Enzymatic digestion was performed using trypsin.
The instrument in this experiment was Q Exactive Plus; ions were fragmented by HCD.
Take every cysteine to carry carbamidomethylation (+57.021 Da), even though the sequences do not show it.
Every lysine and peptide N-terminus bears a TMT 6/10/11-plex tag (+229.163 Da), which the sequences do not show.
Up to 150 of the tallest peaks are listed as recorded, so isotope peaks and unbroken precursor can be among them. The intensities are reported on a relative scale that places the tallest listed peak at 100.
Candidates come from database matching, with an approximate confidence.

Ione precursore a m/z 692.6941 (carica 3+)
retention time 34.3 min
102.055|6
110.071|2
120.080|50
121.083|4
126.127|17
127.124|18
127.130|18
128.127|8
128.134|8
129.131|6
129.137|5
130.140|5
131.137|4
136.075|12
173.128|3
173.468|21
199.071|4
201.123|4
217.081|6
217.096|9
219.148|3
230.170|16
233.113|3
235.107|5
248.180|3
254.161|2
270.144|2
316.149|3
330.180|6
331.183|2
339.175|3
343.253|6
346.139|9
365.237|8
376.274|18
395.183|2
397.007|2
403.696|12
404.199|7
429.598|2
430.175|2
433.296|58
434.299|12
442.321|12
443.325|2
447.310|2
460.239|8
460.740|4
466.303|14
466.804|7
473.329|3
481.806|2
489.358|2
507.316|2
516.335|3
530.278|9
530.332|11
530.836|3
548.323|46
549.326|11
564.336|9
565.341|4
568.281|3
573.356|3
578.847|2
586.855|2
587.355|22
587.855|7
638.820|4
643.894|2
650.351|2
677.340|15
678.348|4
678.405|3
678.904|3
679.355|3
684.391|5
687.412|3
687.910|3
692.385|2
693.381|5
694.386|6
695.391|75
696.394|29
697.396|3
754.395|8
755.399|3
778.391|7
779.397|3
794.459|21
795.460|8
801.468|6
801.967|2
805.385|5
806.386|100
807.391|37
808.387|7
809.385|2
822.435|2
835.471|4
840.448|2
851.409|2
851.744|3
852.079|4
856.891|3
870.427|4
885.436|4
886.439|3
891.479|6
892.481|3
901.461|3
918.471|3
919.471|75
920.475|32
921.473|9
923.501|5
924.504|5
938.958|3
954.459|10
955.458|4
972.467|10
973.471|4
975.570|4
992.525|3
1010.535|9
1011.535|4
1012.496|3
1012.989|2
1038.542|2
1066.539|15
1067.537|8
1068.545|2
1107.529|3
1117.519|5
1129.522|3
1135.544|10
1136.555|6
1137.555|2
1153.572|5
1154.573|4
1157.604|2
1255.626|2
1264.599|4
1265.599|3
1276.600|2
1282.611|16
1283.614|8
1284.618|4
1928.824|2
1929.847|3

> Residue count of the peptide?
Peptide length = 14 residues.

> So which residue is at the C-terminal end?
K, that is, lysine.

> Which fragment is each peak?
y1 = 376.27 | y2 = 433.30 | y3 = 548.32 | y4 = 695.39 | y5 = 794.46 | y6 = 923.50 | y7 = 1010.54 | y8 = 1157.60 | b3 = 530.28 | b4 = 677.34 | b5 = 806.39 | b6 = 919.47 | b7 = 1066.54 | b8 = 1153.57 | b9 = 1282.61 | y7-H2O = 992.53 | b6-H2O = 901.46 | b9-H2O = 1264.60 | a5 = 778.39 | a6 = 891.48 | p(2+) = 1038.54 | int(SE-H2O) = 199.07 | int(SE) = 217.08 | int(FS-H2O) = 217.10 | int(FS) = 235.11 | int(SEV) = 316.15 | imm E = 102.06 | imm F = 120.08 | tag ion = 230.17 | reporter = 126.13 | reporter = 127.12 | reporter = 127.13 | reporter = 128.13 | reporter = 128.13 | reporter = 129.13 | reporter = 129.14 | reporter = 130.14 | reporter = 131.14 | imm F+i = 121.08 | y2+i = 434.30 | y3+i = 549.33 | b4+i = 678.35 | b4+2i = 679.36 | y4+i = 696.39 | y4+2i = 697.40 | a5+i = 779.40 | y5+i = 795.46 | b5+i = 807.39 | a6+i = 892.48 | b6+i = 920.48 | b6+2i = 921.47 | y6+i = 924.50 | y7+i = 1011.54 | b7+i = 1067.54 | b7+2i = 1068.55 | b8+i = 1154.57 | b9-H2O+i = 1265.60 | b9+i = 1283.61 | b9+2i = 1284.62

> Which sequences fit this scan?
- EGNFEIFSEVFDGK	almost certain, 99%

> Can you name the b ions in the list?
b3, b4, b5, b6, b7, b8 and b9.

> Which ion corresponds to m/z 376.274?
m/z 376.274 represents y1, namely the last residue (K), charge 1+.

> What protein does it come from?
Microbial-type PARG catalytic domain-containing protein (CTHT_0039700, G0S4C6, Chaetomium thermophilum), residues 369 to 382.